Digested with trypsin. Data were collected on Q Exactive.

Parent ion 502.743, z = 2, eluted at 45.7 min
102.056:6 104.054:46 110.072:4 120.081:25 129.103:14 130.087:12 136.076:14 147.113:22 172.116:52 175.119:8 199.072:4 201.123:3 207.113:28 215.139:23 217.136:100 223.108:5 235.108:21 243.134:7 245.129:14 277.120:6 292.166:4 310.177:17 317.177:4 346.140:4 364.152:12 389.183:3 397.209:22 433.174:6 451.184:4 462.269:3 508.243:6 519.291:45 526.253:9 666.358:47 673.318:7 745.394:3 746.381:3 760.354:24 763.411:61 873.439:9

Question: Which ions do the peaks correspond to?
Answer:
a2 217.136
imm. M 104.054
internal SF-CO 207.113
imm. F 120.081
y6 760.354
y1 147.113
y3 397.209
internal SF 235.108
y2 310.177
imm. Y 136.076
y1-H2O 129.103
internal SFE 364.152
y1-NH3 130.087
y4 526.253
y7 873.439
y5 673.318
y4-H2O 508.243
internal FE 277.120
imm. E 102.056
internal SFES 451.184
internal SFE-H2O 346.140
y2-H2O 292.166
internal LS 201.123

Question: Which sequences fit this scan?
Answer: MLSFESYK (confident)
Probable second peptide in the scan: IEPFGSLSR (2+), giving y1 175.119, b2 243.134, y4 462.269, y5 519.291, y6 666.358, y7 763.411